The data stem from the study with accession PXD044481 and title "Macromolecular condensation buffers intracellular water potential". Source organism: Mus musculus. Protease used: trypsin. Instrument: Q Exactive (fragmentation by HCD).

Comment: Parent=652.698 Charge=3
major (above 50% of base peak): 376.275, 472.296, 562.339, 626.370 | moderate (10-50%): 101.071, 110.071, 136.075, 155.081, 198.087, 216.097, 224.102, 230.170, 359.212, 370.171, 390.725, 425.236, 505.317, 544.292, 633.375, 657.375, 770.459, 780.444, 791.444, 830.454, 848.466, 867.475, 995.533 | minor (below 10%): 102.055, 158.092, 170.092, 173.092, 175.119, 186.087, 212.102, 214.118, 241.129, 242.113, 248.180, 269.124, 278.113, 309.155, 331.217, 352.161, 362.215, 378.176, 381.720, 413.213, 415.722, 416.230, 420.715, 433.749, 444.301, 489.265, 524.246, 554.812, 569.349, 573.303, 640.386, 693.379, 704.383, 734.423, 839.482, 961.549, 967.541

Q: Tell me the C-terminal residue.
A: Lysine, written K.

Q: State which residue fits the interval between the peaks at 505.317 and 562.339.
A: Delta = 57.022; match: glycine (G) (residue mass 57.021).

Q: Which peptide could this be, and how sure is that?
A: [TMT6plex]-ELPGPGSQLGGTAGEK[TMT6plex]
Probability: 0.99
Competing matches: none

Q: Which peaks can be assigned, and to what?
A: 101.071 -> imm Q; 102.055 -> imm E; 155.081 -> internal PG; 173.092 -> internal TA; 198.087 -> internal SQ-H2O; 212.102 -> internal GPG; 216.097 -> internal SQ; 224.102 -> internal PGS-H2O; 230.170 -> intact tag; 242.113 -> internal PGS; 309.155 -> internal PGPG; 331.217 -> a1; 359.212 -> b1; 370.171 -> internal PGSQ; 376.275 -> y1; 444.301 -> a2; 472.296 -> b2; 505.317 -> y2; 524.246 -> internal PGPGSQ; 562.339 -> y3; 569.349 -> b3; 626.370 -> b4; 633.375 -> y4; 734.423 -> y5; 780.444 -> b6; 791.444 -> y6; 830.454 -> y7-H2O; 839.482 -> a7; 848.466 -> y7; 867.475 -> b7; 961.549 -> y8; 967.541 -> a8; 995.533 -> b8

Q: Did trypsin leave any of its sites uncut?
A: None.

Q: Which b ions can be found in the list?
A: b1, b2, b3, b4, b6, b7 and b8.

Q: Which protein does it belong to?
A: Translation initiation factor eIF2B subunit delta (Eif2b4, Q61749), residues 75 to 90.

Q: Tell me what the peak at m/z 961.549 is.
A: That's y8 at m/z 961.549, in other words the last 8 residues (LGGTAGEK), charge 1+.